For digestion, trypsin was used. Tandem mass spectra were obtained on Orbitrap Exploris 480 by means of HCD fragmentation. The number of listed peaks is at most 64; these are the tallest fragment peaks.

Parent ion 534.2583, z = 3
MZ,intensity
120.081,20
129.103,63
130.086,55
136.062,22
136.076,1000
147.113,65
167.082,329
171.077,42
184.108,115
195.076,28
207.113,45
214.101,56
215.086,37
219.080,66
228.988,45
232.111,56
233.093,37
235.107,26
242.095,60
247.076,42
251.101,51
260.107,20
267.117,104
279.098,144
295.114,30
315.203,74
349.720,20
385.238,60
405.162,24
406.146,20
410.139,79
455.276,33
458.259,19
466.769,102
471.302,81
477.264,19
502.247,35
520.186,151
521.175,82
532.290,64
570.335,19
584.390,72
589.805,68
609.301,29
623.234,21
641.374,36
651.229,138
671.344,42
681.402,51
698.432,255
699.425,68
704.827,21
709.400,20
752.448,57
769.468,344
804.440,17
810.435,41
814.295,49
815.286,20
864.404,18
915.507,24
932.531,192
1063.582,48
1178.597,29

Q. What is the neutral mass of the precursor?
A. Neutral mass = 3 × (m/z − 1.00728) = 1599.753 Da.

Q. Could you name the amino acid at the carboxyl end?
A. Lysine, i.e. K.

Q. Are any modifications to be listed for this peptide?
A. No reportable modification.

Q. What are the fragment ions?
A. y1 (147.11); y3 (315.20); y4 (471.30); y5 (584.39); y6 (698.43); y6++ (349.72); y7 (769.47); y7++ (385.24); y8 (932.53); y8++ (466.77); y9 (1063.58); y9++ (532.29); y10 (1178.60); y10++ (589.81); b2 (260.11); y1-H2O (129.10); y1-NH3 (130.09); y6-NH3 (681.40); y7-NH3 (752.45); y8-NH3 (915.51); y8-NH3++ (458.26); b2-H2O (242.10); b3-H2O (405.16); b3-NH3 (406.15); b4-H2O (520.19); b4-NH3 (521.18); b5-H2O (651.23); b6-H2O (814.30); a2 (232.11); YA-CO internal (207.11); DM-CO internal (219.08); YA internal (235.11); DM internal (247.08); YD-CO internal (251.10); MY-CO internal (267.12); YD internal (279.10); MY internal (295.11); MYD internal (410.14); ANLR internal (455.28); Imm-Y (136.08)

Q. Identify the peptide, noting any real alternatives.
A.
1) QMYDMYANLRPAK | 90%
2) QMYDMYANIRPAK | 10%

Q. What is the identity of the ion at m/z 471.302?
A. The peak at m/z 471.302 is the ion y4, which here means the last 4 residues (RPAK), charge 1+.